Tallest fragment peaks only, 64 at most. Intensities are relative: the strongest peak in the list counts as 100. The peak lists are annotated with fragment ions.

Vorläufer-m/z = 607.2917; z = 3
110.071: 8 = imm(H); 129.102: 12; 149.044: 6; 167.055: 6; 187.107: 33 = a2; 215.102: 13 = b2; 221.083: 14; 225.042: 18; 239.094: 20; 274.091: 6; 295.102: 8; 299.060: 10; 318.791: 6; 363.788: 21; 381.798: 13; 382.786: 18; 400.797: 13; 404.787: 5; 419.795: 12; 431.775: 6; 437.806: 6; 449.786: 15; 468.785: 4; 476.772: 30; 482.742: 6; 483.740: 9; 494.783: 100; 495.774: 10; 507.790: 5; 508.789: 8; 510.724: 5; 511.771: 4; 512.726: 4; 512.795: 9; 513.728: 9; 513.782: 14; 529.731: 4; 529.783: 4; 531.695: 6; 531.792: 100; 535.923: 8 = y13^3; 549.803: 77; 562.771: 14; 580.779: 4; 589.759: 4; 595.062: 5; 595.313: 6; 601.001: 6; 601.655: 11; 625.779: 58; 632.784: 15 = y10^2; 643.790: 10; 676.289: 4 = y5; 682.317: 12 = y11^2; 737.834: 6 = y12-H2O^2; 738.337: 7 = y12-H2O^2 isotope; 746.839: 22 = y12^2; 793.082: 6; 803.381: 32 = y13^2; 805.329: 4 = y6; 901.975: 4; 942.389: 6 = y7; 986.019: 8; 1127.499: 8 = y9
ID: DVIEVHGKHEERQDE (confidence 0.99)
Mods: none; Chemical formula: C75H118N24O29; Error: +2.0 ppm; Intensity explained: 19%; Backbone bonds with an ion: 8 of 14; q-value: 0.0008; From protein: Alpha-crystallin B chain (CRYAB, P02511); Position in protein: 96-110; Observed mass: 1818.853 Da

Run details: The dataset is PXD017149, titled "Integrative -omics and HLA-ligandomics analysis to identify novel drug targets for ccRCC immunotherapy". Derived from Homo sapiens. Recorded for this sample: material: tumor tissue; clinical group: clear cell renal cell carcinoma; extract: HLA class II peptides (Tü39 and L243 immunoprecipitation). The spectra come from peptides that were not subjected to protease digestion. Spectra from LTQ Orbitrap, fragmentation method HCD.